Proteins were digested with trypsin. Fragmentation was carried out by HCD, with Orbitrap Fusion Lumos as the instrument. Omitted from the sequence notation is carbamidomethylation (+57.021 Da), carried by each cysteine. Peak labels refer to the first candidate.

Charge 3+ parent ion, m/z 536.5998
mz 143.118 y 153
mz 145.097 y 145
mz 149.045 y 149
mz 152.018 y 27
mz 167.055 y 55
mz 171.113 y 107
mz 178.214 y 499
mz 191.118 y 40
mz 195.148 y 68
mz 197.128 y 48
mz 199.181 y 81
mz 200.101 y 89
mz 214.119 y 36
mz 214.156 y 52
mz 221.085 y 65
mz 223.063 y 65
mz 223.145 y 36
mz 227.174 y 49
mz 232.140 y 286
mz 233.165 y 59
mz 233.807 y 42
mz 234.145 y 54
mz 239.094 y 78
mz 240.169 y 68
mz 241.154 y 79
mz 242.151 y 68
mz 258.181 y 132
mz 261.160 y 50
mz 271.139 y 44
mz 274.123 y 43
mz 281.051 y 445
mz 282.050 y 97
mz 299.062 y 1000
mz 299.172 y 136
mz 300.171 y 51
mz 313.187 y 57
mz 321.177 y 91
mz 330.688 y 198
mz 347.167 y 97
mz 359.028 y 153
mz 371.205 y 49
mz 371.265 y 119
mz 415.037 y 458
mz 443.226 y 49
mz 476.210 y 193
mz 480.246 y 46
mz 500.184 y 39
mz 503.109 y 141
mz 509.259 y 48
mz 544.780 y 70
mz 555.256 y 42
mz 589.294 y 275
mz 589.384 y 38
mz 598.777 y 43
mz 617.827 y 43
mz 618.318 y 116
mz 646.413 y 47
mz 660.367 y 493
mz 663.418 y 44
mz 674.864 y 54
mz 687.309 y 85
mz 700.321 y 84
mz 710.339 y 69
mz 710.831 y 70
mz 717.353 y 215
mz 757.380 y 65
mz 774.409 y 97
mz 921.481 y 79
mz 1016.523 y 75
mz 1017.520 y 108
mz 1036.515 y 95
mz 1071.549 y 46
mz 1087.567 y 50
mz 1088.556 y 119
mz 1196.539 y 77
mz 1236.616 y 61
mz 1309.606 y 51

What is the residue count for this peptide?
The peptide has 13 residues.

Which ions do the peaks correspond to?
143.118 [a2], 171.113 [b2], 234.145 [y2], 299.172 [b3], 313.187 [int(AQL)], 321.177 [y3], 330.688 [y5^2], 555.256 [b5-17], 598.777 [y9^2], 660.367 [y5], 687.309 [b6], 710.339 [y11-18^2], 710.831 [y11-17^2], 757.380 [y6-17], 774.409 [y6], 921.481 [y7], 1036.515 [y8], 1196.539 [y9]

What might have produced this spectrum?
VAQLCDFNPK(gg)SSK
Estimated confidence: 95%
Runners-up: none

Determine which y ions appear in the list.
y2, y3, y5, y6, y7, y8 and y9.